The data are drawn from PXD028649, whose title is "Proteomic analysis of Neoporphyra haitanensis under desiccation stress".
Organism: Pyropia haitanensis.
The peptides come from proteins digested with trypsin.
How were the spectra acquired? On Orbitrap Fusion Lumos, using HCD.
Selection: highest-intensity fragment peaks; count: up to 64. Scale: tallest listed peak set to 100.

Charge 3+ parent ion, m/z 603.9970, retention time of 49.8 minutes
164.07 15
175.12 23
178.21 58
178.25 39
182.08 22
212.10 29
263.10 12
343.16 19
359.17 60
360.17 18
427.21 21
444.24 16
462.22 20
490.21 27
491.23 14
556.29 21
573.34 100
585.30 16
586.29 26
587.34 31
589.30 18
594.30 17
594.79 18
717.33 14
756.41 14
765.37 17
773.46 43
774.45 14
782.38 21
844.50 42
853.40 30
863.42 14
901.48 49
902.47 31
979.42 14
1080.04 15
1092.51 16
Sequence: QAAVDAPEALASIPSLTR
Confidence: 0.90
Chemical formula: C78H132N22O27 | Theoretical neutral mass: 1808.9632 Da | Precursor mass error: +3.3 ppm | Bonds covered: 7 of 17 | Protein: Uncharacterized protein (I4F81_005478, A0ACC3BZK3) | Residues: 544-561 | Order taken from the database: Q1-A6, P7-E8, S12-I13, P14-T17
Labelled peaks:
  175.12 y1
  573.34 y5
  773.46 y7
  844.50 y8
  556.29 b6
  782.38 b8
  853.40 b9